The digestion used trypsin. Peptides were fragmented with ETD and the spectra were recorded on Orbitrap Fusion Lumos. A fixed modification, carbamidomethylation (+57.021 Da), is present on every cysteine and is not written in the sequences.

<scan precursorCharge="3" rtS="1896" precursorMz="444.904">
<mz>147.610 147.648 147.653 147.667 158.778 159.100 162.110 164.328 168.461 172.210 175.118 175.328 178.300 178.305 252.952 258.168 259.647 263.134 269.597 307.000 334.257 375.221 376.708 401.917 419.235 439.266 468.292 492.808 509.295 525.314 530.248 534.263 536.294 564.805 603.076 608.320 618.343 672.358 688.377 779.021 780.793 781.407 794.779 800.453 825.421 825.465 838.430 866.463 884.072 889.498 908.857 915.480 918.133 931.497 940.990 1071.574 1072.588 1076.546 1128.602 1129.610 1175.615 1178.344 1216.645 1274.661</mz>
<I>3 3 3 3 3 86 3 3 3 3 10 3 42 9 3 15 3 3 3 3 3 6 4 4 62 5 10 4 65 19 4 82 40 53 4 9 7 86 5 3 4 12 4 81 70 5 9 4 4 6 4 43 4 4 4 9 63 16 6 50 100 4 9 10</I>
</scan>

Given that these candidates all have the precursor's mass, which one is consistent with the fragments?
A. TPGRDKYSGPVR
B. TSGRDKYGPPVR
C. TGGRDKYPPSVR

B (TSGRDKYGPPVR). Series c and z, matched ions: 5 for A, 17 for B and 5 for C.

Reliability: almost certain
Explained peaks:
ion	m/z
y(1)	175.12
y(4)	468.29
y(5)	525.31
y(6)	688.38
y(8)	931.50
z(1)	159.10
z(2)	258.17
z(5)	509.30
z(6)	672.36
z(7)	800.45
z(8)	915.48
z(9)	1071.57
z(9)^2	536.29
z(10)	1128.60
z(10)^2	564.81
z(11)^2	608.32
c(3)	263.13
c(4)	419.24
c(5)	534.26
c(7)	825.42
c(10)	1076.55
c(11)	1175.62
z(9)+1	1072.59
z(10)+1	1129.61
z(11)+1	1216.65